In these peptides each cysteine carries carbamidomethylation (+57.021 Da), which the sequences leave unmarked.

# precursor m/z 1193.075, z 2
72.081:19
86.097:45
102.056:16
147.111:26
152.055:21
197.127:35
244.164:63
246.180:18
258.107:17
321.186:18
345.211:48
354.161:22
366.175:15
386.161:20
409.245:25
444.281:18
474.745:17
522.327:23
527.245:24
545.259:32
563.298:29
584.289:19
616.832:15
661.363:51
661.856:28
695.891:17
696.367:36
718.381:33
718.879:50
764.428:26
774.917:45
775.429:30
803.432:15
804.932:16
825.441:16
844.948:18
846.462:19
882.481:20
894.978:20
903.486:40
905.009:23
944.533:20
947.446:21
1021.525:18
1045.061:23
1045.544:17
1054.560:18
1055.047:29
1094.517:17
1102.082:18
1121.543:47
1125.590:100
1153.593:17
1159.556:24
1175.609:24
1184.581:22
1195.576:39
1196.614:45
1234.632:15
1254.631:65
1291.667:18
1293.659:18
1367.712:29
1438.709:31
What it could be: {"IEEVGSANFFGITADNEFVTPK": 0.90}
Chemical formula: C108H161N25O36 | Monoisotopic mass: 2384.1536 Da | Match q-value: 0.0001 | Species: Pseudomonas taiwanensis
Matched peaks: [(147.11, "y1"), (244.16, "y2"), (345.21, "y3"), (444.28, "y4"), (1121.54, "y10"), (1234.63, "y11"), (1291.67, "y12"), (1438.71, "y13"), (947.45, "b9"), (1094.52, "b10"), (354.16, "b3-H2O"), (1184.58, "precursor-NH3 2+"), (72.08, "Imm-V"), (86.10, "Imm-L/I")]

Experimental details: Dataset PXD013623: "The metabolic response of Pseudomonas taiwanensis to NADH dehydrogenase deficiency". Sample origin: Pseudomonas taiwanensis. Sample conditions: strain: VLB120; material: cells. The proteins underwent trypsin digestion. The mass spectrometer was 6550 iFunnel Q-TOF LC/MS.